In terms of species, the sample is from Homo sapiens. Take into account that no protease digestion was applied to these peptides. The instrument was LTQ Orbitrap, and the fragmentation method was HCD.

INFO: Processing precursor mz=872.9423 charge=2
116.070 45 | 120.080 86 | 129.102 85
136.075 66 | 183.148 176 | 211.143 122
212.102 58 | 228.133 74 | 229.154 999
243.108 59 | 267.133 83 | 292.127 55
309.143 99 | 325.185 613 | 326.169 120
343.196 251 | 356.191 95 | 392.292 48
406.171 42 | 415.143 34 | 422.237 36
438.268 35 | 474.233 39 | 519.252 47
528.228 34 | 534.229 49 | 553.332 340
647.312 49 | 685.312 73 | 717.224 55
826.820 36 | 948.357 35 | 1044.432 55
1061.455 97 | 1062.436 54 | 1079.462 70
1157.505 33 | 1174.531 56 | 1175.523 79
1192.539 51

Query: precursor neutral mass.
First m/z − 1.00728, then × 2: 1743.870 Da.

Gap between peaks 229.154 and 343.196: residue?
The separation is 114.042, consistent with asparagine (N) at residue mass 114.043.

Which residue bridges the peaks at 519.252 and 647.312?
The separation is 128.060, consistent with glutamine (Q) at residue mass 128.059.

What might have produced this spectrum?
INQYQSDETLPINPL [secure, 99%]

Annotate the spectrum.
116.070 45 [n/a] | 120.080 86 [n/a] | 129.102 85 [n/a]
136.075 66 [imm Y] | 183.148 176 [n/a] | 211.143 122 [y2-H2O]
212.102 58 [int. NP] | 228.133 74 [b2] | 229.154 999 [y2]
243.108 59 [int. NQ] | 267.133 83 [n/a] | 292.127 55 [int. QY]
309.143 99 [n/a] | 325.185 613 [y3-H2O] | 326.169 120 [y3-NH3]
343.196 251 [y3] | 356.191 95 [b3] | 392.292 48 [n/a]
406.171 42 [int. NQY] | 415.143 34 [n/a] | 422.237 36 [int. PINP]
438.268 35 [y4-H2O] | 474.233 39 [n/a] | 519.252 47 [b4]
528.228 34 [n/a] | 534.229 49 [int. NQYQ] | 553.332 340 [y5]
647.312 49 [b5] | 685.312 73 [n/a] | 717.224 55 [n/a]
826.820 36 [n/a] | 948.357 35 [n/a] | 1044.432 55 [n/a]
1061.455 97 [b9-H2O] | 1062.436 54 [b9-NH3] | 1079.462 70 [b9]
1157.505 33 [n/a] | 1174.531 56 [b10-H2O] | 1175.523 79 [b10-NH3]
1192.539 51 [b10]

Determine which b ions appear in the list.
b2, b3, b4, b5, b9 and b10.